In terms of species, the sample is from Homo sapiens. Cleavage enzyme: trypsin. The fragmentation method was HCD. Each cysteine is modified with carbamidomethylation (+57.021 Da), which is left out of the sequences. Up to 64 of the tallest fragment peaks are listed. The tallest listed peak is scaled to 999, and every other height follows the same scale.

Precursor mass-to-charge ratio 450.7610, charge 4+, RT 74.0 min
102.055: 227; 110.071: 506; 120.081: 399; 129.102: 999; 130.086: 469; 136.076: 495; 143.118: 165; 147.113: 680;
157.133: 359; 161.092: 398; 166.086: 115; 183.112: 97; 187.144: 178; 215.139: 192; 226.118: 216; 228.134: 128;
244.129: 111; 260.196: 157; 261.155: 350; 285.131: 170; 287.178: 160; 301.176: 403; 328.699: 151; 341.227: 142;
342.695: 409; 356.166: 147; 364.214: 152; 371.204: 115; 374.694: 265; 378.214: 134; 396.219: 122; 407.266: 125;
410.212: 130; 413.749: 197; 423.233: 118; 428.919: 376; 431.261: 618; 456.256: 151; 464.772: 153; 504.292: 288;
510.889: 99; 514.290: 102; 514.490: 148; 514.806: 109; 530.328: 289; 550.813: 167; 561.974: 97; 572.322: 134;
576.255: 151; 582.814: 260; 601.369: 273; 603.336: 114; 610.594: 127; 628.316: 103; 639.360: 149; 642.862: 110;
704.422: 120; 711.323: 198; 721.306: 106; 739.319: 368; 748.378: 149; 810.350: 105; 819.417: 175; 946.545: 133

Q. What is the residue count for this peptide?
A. Peptide length = 15 residues.

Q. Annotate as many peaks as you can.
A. {"102.055": "E immonium", "110.071": "H immonium", "129.102": "y1-H2O", "130.086": "y1-NH3", "147.113": "y1", "187.144": "y3 2+", "228.134": "b2", "260.196": "y2", "371.204": "b6 2+", "464.772": "y8-H2O 2+", "514.290": "b13 3+", "572.322": "y10-NH3 2+", "704.422": "y6", "946.545": "y8"}

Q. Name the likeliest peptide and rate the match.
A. LNRQQTIELGHHILK
Reliability: 0.99

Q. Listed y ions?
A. y1, y2, y3, y6 and y8.